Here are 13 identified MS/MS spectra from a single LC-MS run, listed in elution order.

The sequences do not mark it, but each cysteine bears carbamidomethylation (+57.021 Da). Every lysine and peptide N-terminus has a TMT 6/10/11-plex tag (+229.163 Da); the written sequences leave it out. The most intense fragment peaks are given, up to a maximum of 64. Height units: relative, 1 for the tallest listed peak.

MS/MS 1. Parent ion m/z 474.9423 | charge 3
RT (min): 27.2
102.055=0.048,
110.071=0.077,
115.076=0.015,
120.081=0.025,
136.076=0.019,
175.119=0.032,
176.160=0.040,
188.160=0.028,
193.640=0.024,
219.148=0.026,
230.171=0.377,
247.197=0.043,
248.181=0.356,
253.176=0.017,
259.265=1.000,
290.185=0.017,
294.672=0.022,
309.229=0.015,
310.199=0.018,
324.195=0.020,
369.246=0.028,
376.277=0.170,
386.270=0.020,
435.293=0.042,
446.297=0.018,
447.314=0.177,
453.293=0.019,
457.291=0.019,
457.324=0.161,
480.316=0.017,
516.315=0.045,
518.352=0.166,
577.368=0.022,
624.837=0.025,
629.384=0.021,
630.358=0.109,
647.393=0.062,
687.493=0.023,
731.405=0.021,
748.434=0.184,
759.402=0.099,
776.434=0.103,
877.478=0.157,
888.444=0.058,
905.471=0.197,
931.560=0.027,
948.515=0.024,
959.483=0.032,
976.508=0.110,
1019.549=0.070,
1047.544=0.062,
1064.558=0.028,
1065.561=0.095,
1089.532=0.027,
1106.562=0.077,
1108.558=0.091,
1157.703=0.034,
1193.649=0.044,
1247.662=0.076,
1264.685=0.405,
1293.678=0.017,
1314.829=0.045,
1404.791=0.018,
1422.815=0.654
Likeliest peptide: RFNEEAAK
Conf.: secure
Also possible: none
Annotation:
m/z 376.277: y1
m/z 447.314: y2
m/z 518.352: y3
m/z 386.270: b1
m/z 193.640: b1^2
m/z 324.195: b3^2
m/z 776.434: b4
m/z 905.471: b5
m/z 976.508: b6
m/z 1047.544: b7
m/z 629.384: y4-H2O
m/z 1019.549: y7-H2O
m/z 516.315: b2-NH3
m/z 630.358: b3-NH3
m/z 759.402: b4-NH3
m/z 888.444: b5-NH3
m/z 959.483: b6-NH3
m/z 748.434: a4
m/z 877.478: a5
m/z 948.515: a6
m/z 1422.815: p
m/z 102.055: immonium E
m/z 120.081: immonium F
m/z 230.171: cleaved tag

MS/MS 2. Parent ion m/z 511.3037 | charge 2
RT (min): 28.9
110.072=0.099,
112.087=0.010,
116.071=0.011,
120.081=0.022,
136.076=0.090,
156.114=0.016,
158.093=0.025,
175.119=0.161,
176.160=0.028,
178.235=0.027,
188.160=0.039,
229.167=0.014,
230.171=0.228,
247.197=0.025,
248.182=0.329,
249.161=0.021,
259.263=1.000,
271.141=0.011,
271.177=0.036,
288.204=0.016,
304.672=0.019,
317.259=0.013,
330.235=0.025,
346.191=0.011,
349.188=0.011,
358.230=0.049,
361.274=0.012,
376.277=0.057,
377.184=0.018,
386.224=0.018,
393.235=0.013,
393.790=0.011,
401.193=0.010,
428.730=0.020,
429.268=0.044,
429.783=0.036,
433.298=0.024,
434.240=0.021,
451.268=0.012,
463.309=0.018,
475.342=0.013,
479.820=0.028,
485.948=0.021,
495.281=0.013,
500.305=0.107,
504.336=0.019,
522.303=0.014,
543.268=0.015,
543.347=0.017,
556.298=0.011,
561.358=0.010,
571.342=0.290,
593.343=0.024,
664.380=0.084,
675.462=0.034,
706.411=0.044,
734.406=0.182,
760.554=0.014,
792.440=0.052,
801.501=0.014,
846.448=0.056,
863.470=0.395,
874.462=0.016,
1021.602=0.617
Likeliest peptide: QAAAYIR
Conf.: secure
Also possible: none
Annotation:
m/z 175.119: y1
m/z 288.204: y2
m/z 451.268: y3
m/z 522.303: y4
m/z 593.343: y5
m/z 664.380: y6
m/z 358.230: b1
m/z 429.268: b2
m/z 500.305: b3
m/z 571.342: b4
m/z 734.406: b5
m/z 158.093: y1-NH3
m/z 271.177: y2-NH3
m/z 434.240: y3-NH3
m/z 330.235: a1
m/z 543.347: a4
m/z 706.411: a5
m/z 1021.602: p
m/z 377.184: int. AAAY
m/z 112.087: immonium R-NH3
m/z 136.076: immonium Y
m/z 230.171: cleaved tag

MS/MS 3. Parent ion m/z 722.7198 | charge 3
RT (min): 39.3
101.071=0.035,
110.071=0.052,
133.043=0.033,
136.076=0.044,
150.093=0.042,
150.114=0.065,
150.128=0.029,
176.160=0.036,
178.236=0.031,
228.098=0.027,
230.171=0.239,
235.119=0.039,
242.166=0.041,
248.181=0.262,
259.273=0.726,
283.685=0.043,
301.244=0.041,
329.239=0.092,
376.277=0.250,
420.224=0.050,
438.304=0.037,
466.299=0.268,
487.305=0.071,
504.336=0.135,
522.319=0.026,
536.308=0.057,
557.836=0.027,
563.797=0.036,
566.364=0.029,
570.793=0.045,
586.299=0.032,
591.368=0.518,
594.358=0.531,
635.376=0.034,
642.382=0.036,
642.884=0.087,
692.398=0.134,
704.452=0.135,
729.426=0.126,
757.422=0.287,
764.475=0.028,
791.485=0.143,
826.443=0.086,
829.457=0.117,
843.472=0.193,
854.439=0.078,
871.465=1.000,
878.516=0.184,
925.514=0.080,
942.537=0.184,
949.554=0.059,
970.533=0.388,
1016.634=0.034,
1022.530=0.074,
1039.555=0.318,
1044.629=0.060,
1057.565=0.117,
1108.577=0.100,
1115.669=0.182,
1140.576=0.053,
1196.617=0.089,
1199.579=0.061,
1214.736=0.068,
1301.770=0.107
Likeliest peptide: VHQYNVSCASSISQK
Conf.: secure
Also possible: none
Annotation:
m/z 376.277: y1
m/z 504.336: y2
m/z 591.368: y3
m/z 704.452: y4
m/z 791.485: y5
m/z 878.516: y6
m/z 949.554: y7
m/z 1196.617: y9
m/z 329.239: b1
m/z 466.299: b2
m/z 594.358: b3
m/z 757.422: b4
m/z 871.465: b5
m/z 970.533: b6
m/z 1057.565: b7
m/z 487.305: y2-NH3
m/z 854.439: b5-NH3
m/z 1039.555: b7-H2O
m/z 1199.579: b8-H2O
m/z 301.244: a1
m/z 438.304: a2
m/z 566.364: a3
m/z 729.426: a4
m/z 843.472: a5
m/z 942.537: a6
m/z 101.071: immonium Q
m/z 110.071: immonium H
m/z 133.043: immonium C(cam)
m/z 136.076: immonium Y
m/z 230.171: cleaved tag

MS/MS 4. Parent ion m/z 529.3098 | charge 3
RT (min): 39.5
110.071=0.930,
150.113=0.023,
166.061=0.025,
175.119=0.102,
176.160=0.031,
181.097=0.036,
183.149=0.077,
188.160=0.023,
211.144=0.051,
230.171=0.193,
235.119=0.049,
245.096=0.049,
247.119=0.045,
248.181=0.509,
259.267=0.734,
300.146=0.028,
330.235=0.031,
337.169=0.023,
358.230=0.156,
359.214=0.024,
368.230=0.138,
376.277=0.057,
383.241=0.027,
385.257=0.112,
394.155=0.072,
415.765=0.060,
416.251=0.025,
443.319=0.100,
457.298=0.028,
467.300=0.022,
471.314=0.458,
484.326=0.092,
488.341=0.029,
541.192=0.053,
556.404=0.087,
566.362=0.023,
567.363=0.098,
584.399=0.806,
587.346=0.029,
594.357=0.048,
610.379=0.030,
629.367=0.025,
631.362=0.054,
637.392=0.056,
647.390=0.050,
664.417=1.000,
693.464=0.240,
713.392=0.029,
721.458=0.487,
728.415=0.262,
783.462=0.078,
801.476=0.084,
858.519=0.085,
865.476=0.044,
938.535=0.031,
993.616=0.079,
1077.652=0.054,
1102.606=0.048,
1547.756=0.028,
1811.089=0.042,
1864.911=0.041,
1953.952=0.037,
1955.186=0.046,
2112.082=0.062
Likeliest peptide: GAILHHPM(+15.99)VPIR
Conf.: secure
Also possible: none
Annotation:
m/z 175.119: y1
m/z 385.257: y3
m/z 484.326: y4
m/z 631.362: y5
m/z 728.415: y6
m/z 865.476: y7
m/z 358.230: b2
m/z 471.314: b3
m/z 584.399: b4
m/z 721.458: b5
m/z 858.519: b6
m/z 1102.606: b8
m/z 368.230: y3-NH3
m/z 467.300: y4-NH3
m/z 567.363: y5-CH4SO
m/z 664.417: y6-CH4SO
m/z 801.476: y7-CH4SO
m/z 938.535: y8-CH4SO
m/z 330.235: a2
m/z 443.319: a3
m/z 556.404: a4
m/z 693.464: a5
m/z 183.149: int. PI-CO
m/z 211.144: int. PI
m/z 235.119: int. HP
m/z 245.096: int. PM(+15.99)
m/z 110.071: immonium H
m/z 230.171: cleaved tag

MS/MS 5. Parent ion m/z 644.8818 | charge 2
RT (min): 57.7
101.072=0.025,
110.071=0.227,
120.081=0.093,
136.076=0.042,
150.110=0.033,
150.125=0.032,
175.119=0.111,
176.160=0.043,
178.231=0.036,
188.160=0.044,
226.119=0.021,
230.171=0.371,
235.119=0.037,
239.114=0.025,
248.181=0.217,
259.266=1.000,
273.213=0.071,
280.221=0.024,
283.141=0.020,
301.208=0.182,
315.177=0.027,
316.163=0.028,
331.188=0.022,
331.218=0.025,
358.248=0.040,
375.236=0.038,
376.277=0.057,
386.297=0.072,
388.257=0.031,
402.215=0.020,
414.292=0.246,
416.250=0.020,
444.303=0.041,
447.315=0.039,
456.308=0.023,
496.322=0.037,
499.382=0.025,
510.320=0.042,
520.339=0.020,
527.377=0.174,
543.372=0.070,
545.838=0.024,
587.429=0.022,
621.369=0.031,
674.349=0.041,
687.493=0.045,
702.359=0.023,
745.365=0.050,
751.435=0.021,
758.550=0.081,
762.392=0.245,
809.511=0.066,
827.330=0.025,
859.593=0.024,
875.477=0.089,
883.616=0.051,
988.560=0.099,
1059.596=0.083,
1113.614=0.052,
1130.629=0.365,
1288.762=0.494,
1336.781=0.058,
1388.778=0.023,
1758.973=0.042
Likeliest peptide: AIIPAGGFGTR
Conf.: secure
Also possible: none
Annotation:
m/z 175.119: y1
m/z 762.392: y8
m/z 875.477: y9
m/z 988.560: y10
m/z 301.208: b1
m/z 414.292: b2
m/z 527.377: b3
m/z 809.511: b7
m/z 315.177: y3-H2O
m/z 316.163: y3-NH3
m/z 745.365: y8-NH3
m/z 273.213: a1
m/z 386.297: a2
m/z 499.382: a3
m/z 1288.762: p
m/z 226.119: int. PAG
m/z 283.141: int. PAGG
m/z 120.081: immonium F
m/z 230.171: cleaved tag

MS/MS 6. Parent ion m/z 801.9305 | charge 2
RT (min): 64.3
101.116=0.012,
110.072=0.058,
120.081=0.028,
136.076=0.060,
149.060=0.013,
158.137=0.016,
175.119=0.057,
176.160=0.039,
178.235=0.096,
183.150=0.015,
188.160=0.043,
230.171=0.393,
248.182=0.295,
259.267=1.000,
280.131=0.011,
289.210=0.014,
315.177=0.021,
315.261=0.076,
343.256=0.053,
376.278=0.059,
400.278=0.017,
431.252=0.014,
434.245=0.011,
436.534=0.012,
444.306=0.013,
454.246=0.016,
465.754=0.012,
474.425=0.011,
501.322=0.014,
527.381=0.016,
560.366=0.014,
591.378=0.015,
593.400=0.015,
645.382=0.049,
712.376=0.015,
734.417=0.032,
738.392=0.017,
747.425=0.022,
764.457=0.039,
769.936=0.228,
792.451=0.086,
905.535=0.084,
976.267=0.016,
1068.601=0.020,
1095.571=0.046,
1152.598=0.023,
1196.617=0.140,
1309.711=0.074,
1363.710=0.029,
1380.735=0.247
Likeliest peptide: ITGSGFLYNM(+15.99)VR
Conf.: probable
Also possible: none
Annotation:
m/z 175.119: y1
m/z 343.256: b1
m/z 444.306: b2
m/z 501.322: b3
m/z 645.382: b5
m/z 792.451: b6
m/z 905.535: b7
m/z 1068.601: b8
m/z 747.425: y6-CH4SO
m/z 1095.571: y10-CH4SO
m/z 1196.617: y11-CH4SO
m/z 315.261: a1
m/z 764.457: a6
m/z 769.936: p-CH4SO^2
m/z 120.081: immonium F
m/z 136.076: immonium Y
m/z 230.171: cleaved tag

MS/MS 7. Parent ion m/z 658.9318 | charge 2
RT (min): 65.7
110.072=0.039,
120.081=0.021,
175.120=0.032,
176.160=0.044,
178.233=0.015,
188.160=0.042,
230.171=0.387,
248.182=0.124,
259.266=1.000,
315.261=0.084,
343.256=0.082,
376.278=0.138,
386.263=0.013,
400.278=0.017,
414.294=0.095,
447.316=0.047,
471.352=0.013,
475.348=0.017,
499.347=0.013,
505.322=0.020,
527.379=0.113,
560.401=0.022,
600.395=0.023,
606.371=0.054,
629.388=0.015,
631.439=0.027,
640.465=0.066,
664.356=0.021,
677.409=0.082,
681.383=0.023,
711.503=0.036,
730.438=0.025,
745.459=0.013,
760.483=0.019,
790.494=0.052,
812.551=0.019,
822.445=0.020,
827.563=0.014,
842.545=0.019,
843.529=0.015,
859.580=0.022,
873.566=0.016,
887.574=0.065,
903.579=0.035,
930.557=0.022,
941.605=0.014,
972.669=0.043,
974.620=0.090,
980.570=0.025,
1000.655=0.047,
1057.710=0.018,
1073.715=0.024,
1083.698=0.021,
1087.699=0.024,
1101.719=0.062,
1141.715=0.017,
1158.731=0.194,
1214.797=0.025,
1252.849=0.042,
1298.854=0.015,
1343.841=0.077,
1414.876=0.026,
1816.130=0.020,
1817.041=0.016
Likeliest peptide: IALIATEK
Conf.: secure
Also possible: none
Annotation:
m/z 376.278: y1
m/z 505.322: y2
m/z 606.371: y3
m/z 677.409: y4
m/z 790.494: y5
m/z 903.579: y6
m/z 974.620: y7
m/z 343.256: b1
m/z 414.294: b2
m/z 527.379: b3
m/z 640.465: b4
m/z 711.503: b5
m/z 812.551: b6
m/z 315.261: a1
m/z 230.171: cleaved tag

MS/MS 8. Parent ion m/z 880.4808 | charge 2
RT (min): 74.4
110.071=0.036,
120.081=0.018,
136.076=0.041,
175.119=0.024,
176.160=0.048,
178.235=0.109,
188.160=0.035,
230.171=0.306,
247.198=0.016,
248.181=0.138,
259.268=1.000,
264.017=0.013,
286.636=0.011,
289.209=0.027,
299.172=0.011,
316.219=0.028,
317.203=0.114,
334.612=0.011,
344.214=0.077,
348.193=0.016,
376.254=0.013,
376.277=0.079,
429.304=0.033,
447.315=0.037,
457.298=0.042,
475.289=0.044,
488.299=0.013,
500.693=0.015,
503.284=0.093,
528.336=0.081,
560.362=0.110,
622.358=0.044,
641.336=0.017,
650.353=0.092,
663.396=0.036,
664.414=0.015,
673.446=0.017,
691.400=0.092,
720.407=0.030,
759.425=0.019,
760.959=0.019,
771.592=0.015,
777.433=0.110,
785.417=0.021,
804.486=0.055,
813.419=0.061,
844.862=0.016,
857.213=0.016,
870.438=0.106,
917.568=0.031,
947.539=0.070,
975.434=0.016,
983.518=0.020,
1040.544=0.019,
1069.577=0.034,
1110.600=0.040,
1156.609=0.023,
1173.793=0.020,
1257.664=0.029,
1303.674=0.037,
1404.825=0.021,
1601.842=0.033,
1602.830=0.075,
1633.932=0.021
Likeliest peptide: SWFYGIGGSEAK
Conf.: probable
Also possible: none
Annotation:
m/z 376.277: y1
m/z 447.315: y2
m/z 663.396: y4
m/z 720.407: y5
m/z 777.433: y6
m/z 947.539: y8
m/z 1110.600: y9
m/z 1257.664: y10
m/z 317.203: b1
m/z 503.284: b2
m/z 650.353: b3
m/z 813.419: b4
m/z 870.438: b5
m/z 983.518: b6
m/z 1040.544: b7
m/z 429.304: y2-H2O
m/z 759.425: y6-H2O
m/z 289.209: a1
m/z 475.289: a2
m/z 622.358: a3
m/z 785.417: a4
m/z 120.081: immonium F
m/z 136.076: immonium Y
m/z 230.171: cleaved tag

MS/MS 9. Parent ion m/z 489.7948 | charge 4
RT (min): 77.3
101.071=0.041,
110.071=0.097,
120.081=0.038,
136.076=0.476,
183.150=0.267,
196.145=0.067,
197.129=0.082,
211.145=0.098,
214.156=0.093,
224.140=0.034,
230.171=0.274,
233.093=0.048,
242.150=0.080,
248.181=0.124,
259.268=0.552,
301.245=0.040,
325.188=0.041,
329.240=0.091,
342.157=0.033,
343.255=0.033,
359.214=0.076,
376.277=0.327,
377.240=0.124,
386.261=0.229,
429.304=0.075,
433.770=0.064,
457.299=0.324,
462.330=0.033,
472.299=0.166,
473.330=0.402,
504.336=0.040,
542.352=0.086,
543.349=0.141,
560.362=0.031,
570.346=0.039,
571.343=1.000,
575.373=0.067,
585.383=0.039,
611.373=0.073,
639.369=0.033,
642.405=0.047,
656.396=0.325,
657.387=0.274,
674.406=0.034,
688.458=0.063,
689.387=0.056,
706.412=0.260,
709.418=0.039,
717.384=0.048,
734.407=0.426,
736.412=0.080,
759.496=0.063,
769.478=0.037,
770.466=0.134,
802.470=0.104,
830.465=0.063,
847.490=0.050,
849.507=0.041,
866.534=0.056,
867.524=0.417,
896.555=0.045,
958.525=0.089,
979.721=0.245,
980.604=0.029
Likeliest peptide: ELIGTIGFHALAQK
Conf.: probable
Also possible: none
Annotation:
m/z 376.277: y1
m/z 504.336: y2
m/z 575.373: y3
m/z 688.458: y4
m/z 759.496: y5
m/z 896.555: y6
m/z 359.214: b1
m/z 472.299: b2
m/z 585.383: b3
m/z 642.405: b4
m/z 101.071: immonium Q
m/z 110.071: immonium H
m/z 120.081: immonium F
m/z 230.171: cleaved tag

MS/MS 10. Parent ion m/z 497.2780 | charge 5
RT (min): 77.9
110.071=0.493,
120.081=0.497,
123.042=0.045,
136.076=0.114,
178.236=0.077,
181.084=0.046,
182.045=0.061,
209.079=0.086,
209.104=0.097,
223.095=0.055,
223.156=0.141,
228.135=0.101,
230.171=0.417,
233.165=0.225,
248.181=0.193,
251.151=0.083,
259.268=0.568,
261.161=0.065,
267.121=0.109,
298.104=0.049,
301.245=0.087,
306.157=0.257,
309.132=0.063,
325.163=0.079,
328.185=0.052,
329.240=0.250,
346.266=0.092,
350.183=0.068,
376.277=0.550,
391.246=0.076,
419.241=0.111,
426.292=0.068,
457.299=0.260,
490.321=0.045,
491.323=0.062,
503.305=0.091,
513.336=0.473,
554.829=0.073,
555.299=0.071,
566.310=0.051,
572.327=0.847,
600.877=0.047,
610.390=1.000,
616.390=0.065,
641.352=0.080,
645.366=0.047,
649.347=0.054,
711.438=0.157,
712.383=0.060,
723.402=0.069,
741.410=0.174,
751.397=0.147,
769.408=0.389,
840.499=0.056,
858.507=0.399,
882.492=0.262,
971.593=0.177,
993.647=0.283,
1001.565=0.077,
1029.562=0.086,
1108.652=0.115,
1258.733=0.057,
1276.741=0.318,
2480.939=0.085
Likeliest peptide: VQDM(+15.99)GGLFIPAHIFTPHK
Conf.: secure
Also possible: none
Annotation:
m/z 376.277: y1
m/z 513.336: y2
m/z 610.390: y3
m/z 711.438: y4
m/z 858.507: y5
m/z 971.593: y6
m/z 1108.652: y7
m/z 554.829: y7^2
m/z 1276.741: y9
m/z 329.240: b1
m/z 457.299: b2
m/z 572.327: b3
m/z 840.499: y5-H2O
m/z 1258.733: y9-H2O
m/z 555.299: b3-NH3
m/z 712.383: b5-CH4SO
m/z 769.408: b6-CH4SO
m/z 882.492: b7-CH4SO
m/z 1029.562: b8-CH4SO
m/z 301.245: a1
m/z 209.104: int. AH
m/z 223.156: int. HI-CO
m/z 228.135: int. GGL
m/z 233.165: int. LF-CO
m/z 251.151: int. HI
m/z 261.161: int. LF
m/z 306.157: int. PAH
m/z 419.241: int. IPAH
m/z 566.310: int. PAHIF
m/z 110.071: immonium H
m/z 120.081: immonium F
m/z 230.171: cleaved tag

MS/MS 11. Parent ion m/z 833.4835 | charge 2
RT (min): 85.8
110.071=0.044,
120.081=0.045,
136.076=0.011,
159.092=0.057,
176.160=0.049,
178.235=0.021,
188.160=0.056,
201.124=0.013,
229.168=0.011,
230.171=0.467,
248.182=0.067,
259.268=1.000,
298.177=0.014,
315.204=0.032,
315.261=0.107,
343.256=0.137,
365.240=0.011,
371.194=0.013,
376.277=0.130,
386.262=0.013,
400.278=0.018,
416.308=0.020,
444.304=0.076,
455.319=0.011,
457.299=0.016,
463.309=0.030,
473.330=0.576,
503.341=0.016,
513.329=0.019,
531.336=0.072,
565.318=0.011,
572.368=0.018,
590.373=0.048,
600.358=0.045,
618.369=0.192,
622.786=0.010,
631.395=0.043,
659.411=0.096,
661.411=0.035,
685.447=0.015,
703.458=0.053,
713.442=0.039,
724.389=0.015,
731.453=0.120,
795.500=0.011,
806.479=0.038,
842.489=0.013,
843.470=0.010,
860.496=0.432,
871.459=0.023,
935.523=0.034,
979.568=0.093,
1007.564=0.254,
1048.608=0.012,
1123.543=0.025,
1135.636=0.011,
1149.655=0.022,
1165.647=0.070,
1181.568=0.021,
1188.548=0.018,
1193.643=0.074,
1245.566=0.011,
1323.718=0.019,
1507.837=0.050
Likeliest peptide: LTSSIEFWPK
Conf.: secure
Also possible: none
Annotation:
m/z 376.277: y1
m/z 473.330: y2
m/z 659.411: y3
m/z 806.479: y4
m/z 935.523: y5
m/z 1048.608: y6
m/z 1135.636: y7
m/z 1323.718: y9
m/z 343.256: b1
m/z 444.304: b2
m/z 531.336: b3
m/z 618.369: b4
m/z 731.453: b5
m/z 860.496: b6
m/z 1007.564: b7
m/z 1193.643: b8
m/z 455.319: y2-H2O
m/z 513.329: b3-H2O
m/z 600.358: b4-H2O
m/z 713.442: b5-H2O
m/z 842.489: b6-H2O
m/z 315.261: a1
m/z 416.308: a2
m/z 503.341: a3
m/z 590.373: a4
m/z 703.458: a5
m/z 979.568: a7
m/z 1165.647: a8
m/z 201.124: int. SI
m/z 120.081: immonium F
m/z 159.092: immonium W
m/z 230.171: cleaved tag

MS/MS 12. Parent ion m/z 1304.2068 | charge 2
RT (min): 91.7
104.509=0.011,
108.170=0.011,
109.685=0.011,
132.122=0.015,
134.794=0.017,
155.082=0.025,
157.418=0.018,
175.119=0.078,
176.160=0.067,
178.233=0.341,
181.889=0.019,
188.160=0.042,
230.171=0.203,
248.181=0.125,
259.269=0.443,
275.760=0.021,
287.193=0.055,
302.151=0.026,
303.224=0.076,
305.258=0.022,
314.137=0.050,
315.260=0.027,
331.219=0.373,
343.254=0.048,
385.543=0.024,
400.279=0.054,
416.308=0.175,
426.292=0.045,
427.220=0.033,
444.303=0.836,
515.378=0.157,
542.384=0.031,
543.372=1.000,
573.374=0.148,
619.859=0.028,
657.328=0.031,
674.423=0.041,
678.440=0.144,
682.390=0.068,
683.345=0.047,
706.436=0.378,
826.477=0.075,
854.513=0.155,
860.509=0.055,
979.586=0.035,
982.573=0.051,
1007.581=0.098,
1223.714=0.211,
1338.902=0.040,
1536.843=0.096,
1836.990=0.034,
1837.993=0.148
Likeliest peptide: TLVYPGFPTDLQQPM(+15.99)TALLTR
Conf.: probable
Also possible: none
Annotation:
m/z 175.119: y1
m/z 573.374: y5
m/z 674.423: y6
m/z 331.219: b1
m/z 444.303: b2
m/z 543.372: b3
m/z 706.436: b4
m/z 860.509: b6
m/z 1007.581: b7
m/z 854.513: y8-CH4SO
m/z 982.573: y9-CH4SO
m/z 1223.714: y11-CH4SO
m/z 1536.843: y14-CH4SO
m/z 1837.993: y17-CH4SO
m/z 426.292: b2-H2O
m/z 303.224: a1
m/z 416.308: a2
m/z 515.378: a3
m/z 678.440: a4
m/z 979.586: a7
m/z 155.082: int. PG
m/z 302.151: int. PGF
m/z 314.137: int. PTD
m/z 427.220: int. PTDL
m/z 230.171: cleaved tag

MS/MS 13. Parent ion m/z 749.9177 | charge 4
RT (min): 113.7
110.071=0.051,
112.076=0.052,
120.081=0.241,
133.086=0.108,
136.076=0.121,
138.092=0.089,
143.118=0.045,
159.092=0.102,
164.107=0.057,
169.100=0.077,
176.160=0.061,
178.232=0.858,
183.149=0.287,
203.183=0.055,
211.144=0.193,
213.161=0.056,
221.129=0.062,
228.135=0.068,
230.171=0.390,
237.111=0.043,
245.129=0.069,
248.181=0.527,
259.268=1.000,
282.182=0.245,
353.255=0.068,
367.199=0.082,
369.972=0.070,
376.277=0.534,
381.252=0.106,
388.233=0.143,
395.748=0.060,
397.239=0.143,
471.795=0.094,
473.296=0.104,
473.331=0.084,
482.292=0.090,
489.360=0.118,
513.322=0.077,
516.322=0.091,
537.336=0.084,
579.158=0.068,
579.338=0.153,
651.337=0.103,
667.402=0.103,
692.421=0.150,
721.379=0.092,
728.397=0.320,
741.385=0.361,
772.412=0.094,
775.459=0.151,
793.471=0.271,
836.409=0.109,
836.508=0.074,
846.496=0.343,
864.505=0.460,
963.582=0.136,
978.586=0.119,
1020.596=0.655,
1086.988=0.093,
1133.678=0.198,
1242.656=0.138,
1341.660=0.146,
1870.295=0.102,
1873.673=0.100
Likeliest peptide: YSVLTAVGLLPIAVSGVNIDDM(+15.99)M(+15.99)K
Conf.: probable
Also possible: none
Annotation:
m/z 376.277: y1
m/z 579.338: b3
m/z 692.421: b4
m/z 793.471: b5
m/z 864.505: b6
m/z 963.582: b7
m/z 1020.596: b8
m/z 1133.678: b9
m/z 721.379: y4-CH4SO
m/z 836.409: y5-CH4SO
m/z 775.459: b5-H2O
m/z 846.496: b6-H2O
m/z 836.508: a6
m/z 228.135: int. AVG
m/z 282.182: int. PIA
m/z 381.252: int. GLLP
m/z 136.076: immonium Y
m/z 230.171: cleaved tag

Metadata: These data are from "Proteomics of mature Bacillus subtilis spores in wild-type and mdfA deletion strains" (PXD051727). The sample was sourced from Bacillus subtilis PY79. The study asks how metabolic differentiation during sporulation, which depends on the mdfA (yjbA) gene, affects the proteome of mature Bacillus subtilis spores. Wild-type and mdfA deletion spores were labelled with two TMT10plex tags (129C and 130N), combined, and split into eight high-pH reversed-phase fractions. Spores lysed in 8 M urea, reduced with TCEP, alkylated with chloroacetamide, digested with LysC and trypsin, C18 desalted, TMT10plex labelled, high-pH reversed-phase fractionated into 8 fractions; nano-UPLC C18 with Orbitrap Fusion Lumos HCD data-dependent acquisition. Recorded for this sample: strain: PY79; material: mature spores; extract: high pH reversed-phase peptide fraction; fraction: 7. Protease for the digest: trypsin.